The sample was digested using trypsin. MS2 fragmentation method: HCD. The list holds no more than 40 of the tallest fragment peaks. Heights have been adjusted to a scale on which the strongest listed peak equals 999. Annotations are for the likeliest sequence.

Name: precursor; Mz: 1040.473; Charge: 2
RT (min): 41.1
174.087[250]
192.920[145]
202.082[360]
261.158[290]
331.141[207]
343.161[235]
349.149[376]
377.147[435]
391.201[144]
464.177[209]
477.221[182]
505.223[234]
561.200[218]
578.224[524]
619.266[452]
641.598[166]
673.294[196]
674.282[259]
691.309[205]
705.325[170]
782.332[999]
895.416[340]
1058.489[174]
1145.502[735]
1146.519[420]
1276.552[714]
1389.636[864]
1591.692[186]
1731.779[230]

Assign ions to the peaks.
y6+	782.332
y11+	1389.636
y9+	1145.502
y10+	1276.552
b5+	578.224
y5+	619.266
int(FND)	377.147
b3+	349.149
b2+	202.082
y7+	895.416
y2+	261.158
b6-NH3+	674.282
a2+	174.087
int(NDI)	343.161
y4+	505.223
y14+	1731.779
b5-NH3+	561.200
int(SFND)	464.177
b3-H2O+	331.141
b6+	691.309
b6-H2O+	673.294
y8+	1058.489

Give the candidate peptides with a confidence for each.
NSFNDIIMSYIYNDENK (99%)